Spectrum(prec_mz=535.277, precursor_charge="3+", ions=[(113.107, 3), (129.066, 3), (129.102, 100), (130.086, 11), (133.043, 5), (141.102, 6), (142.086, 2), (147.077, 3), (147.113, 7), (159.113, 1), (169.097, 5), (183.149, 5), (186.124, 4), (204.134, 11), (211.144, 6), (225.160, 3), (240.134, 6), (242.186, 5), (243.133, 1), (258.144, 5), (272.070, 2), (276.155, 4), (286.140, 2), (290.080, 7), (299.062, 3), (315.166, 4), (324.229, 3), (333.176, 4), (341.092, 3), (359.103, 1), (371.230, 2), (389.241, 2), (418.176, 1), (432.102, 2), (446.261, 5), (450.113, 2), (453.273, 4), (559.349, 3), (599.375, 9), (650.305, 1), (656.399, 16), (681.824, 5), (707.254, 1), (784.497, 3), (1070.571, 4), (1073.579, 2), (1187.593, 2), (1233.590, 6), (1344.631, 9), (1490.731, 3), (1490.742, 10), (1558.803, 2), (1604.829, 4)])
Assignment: LKEC[+57.0215]C[+57.0215]EKPLLE[+57.0215]K [70%] / anything else [30%]
Assignments: 147.11: y1, 333.18: y2, 446.26: y3, 559.35: y4, 656.40: y5, 784.50: y6, 1073.58: y8, 1233.59: y9, 681.82: y10++, 1490.73: y11, 242.19: b2, 371.23: b3, 129.10: y1-H2O, 130.09: y1-NH3, 315.17: y2-H2O, 1344.63: y10-H2O, 225.16: b2-NH3, 324.23: internal PLL, 418.18: internal KEC[+57.0215], 432.10: internal EC[+57.0215]C[+57.0215]-H2O, 450.11: internal EC[+57.0215]C[+57.0215], 133.04: C(cam) immonium

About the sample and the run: The sample was prepared from Homo sapiens. The sample: material: cerebrospinal fluid. The proteins were cleaved with trypsin. Recorded on Q Exactive. Fragment peaks have been charge-reduced to 1+ wherever their charge could be determined.